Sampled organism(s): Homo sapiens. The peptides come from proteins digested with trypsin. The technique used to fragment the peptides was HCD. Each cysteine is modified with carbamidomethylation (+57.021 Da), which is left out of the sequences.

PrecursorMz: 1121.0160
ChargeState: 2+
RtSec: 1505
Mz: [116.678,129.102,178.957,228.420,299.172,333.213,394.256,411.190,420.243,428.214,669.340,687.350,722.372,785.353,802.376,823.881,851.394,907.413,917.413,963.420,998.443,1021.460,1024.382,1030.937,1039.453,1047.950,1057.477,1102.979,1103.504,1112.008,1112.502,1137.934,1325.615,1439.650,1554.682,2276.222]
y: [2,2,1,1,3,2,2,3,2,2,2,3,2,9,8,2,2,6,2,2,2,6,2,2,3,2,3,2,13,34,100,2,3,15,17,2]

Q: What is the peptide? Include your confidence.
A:
1) QAVEMKN(+0.98)DKSEEEQSSSSVK 99%

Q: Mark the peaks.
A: 1112.502 (precursor-NH3^2+); 1112.008 (precursor-H2O^2+); 1554.682 (y14); 1439.650 (y13); 785.353 (b7-NH3); 802.376 (b7); 1021.460 (y18^2+); 907.413 (y16^2+); 687.350 (b6); 1039.453 (b19-NH3^2+); 411.190 (b4-NH3); 299.172 (b3); 129.102 (y1-H2O); 428.214 (b4); 917.413 (b8); 963.420 (y9-NH3); 420.243 (y4); 669.340 (b6-H2O); 998.443 (b18^2+); 851.394 (y8); 333.213 (y3); 1047.950 (b19^2+); 722.372 (y7)

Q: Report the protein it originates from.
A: Heterogeneous nuclear ribonucleoproteins C1/C2 (HNRNPC, P07910), residues 224 to 243.

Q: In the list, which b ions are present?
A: b3, b4, b6, b7, b8, b18 and b19.

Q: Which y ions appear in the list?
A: y3, y4, y7, y8, y13, y14, y16 and y18.